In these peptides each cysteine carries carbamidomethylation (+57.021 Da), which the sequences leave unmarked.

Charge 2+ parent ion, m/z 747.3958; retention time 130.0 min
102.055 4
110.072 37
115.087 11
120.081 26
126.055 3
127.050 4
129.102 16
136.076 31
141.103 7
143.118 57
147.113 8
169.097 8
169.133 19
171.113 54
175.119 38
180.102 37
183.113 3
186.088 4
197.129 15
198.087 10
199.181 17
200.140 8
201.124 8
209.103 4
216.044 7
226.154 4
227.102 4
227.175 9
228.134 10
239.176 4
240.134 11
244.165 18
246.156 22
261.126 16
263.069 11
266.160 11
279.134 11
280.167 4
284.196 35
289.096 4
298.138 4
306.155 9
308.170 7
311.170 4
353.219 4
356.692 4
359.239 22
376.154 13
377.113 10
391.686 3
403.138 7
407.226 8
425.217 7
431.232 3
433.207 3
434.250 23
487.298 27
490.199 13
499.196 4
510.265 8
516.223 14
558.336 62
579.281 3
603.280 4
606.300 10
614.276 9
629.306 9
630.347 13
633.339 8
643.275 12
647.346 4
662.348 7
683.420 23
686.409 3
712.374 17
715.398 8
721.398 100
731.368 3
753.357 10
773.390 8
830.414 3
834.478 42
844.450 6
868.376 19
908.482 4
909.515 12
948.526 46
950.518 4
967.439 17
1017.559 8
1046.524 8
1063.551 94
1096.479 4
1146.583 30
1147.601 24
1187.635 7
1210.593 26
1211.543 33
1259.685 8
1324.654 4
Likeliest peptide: GILM(ox)DNLYAQLAR - 90%
Mods: oxidation on M4
Elemental formula: C65H108N18O20S
Monoisotopic mass: 1492.7708 Da
Mass error: +4.2 ppm
Cleavages seen: 11 of 12
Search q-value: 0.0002
Source protein: AAEL009599-PA (AaeL_AAEL009599, A0A1S4FMX8)
Protein positions: 221-233
Species: Aedes aegypti
Order not fixed by the main ion series: G1-I2
Peak labels:
* 136.076 = immonium Y
* 143.118 = a2
* 171.113 = b2
* 175.119 = y1
* 199.181 = int(IL-CO)
* 200.140 = int(NL-CO)
* 227.175 = int(IL)
* 228.134 = int(NL)
* 246.156 = y2
* 261.126 = int(LM(ox))
* 263.069 = int(M(ox)D)
* 284.196 = b3
* 359.239 = y3
* 376.154 = int(LM(ox)D)
* 377.113 = int(M(ox)DN)
* 431.232 = b4
* 487.298 = y4
* 490.199 = int(LM(ox)DN)
* 558.336 = y5
* 643.275 = b6-NH3
* 715.398 = precursor-CH4SO^2
* 721.398 = y6
* 773.390 = b7
* 834.478 = y7
* 948.526 = y8
* 1046.524 = y9-NH3
* 1063.551 = y9
* 1146.583 = y10-CH4SO
* 1210.593 = y10

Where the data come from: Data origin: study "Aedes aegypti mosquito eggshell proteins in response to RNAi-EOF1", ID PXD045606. Organism of origin: Aedes aegypti aegypti. Recorded for this sample: material: eggshell from mature ovarian follicles; extract: 6 M guanidine hydrochloride extraction, gel band; time: 4 days after blood meal. Enzymatic digestion was performed using trypsin. Spectra were acquired on Q Exactive Plus.